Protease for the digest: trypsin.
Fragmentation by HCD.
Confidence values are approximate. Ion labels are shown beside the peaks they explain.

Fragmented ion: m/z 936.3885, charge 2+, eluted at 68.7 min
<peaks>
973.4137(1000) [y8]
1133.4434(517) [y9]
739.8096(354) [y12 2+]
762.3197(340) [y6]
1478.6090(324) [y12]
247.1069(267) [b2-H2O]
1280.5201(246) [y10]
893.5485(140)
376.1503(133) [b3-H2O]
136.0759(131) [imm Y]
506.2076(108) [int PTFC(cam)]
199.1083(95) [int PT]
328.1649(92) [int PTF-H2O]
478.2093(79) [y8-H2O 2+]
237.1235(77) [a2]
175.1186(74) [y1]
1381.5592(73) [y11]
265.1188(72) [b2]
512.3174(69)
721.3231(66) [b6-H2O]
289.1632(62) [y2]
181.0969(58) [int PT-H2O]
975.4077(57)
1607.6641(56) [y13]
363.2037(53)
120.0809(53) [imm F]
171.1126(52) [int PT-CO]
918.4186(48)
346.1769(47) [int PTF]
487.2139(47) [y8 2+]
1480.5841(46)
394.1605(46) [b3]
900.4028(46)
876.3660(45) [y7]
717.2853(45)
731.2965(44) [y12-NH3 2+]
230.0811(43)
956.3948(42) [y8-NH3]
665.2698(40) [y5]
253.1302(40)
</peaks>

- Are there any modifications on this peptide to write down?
  Yes, namely carbamidomethylation on C7 and carbamidomethylation on C12.

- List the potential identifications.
  YTEPTFC(cam)PNPSC(cam)ENR
Confidence in the match: firm
Close rivals: none found